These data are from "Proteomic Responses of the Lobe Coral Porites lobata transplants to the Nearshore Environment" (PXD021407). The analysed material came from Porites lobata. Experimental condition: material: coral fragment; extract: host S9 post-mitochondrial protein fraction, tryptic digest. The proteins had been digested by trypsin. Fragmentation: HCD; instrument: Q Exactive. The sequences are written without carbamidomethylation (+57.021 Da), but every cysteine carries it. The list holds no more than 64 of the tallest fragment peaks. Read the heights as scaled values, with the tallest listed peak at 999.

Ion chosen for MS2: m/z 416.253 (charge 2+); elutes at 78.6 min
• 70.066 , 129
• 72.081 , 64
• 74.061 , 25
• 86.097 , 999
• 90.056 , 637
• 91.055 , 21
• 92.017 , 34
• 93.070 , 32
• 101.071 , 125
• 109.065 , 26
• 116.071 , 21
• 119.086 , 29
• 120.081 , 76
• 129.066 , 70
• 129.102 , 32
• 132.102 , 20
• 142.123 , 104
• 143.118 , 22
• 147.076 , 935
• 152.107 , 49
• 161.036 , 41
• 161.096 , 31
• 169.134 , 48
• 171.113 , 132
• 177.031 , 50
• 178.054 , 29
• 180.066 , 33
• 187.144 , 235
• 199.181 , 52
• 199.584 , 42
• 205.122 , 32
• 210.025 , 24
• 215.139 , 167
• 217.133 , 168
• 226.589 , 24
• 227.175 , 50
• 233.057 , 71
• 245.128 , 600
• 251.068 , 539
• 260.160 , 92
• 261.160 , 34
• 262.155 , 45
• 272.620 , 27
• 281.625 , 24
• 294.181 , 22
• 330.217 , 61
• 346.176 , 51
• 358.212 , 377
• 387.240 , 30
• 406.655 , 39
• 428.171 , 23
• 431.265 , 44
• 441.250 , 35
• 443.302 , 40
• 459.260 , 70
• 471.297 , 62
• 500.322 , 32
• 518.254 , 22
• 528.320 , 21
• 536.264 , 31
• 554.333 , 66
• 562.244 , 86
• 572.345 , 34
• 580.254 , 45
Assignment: LTPFILGA
Certainty: highly likely
Mods: none; Formula: C41H66N8O10; Explained intensity: 72%; Cleavages seen: 5 of 7; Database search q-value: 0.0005; Precursor neutral mass: 830.491 Da
Identified fragments: 70.066 is Imm-P, 74.061 is Imm-T, 86.097 is Imm-L/I, 90.056 is y1, 120.081 is Imm-F, 129.066 is y2-18, 143.118 is int(LG-28), 147.076 is y2, 171.113 is int(LG), 187.144 is a2, 199.181 is int(IL-28), 215.139 is b2, 217.133 is int(PF-28), 227.175 is int(IL), 245.128 is int(PF), 260.160 is y3, 261.160 is int(FI), 294.181 is b3-18, 346.176 is int(TPF), 358.212 is int(PFI), 431.265 is a4, 441.250 is b4-18, 459.260 is b4, 471.297 is int(PFIL), 528.320 is int(PFILG), 554.333 is b5-18, 572.345 is b5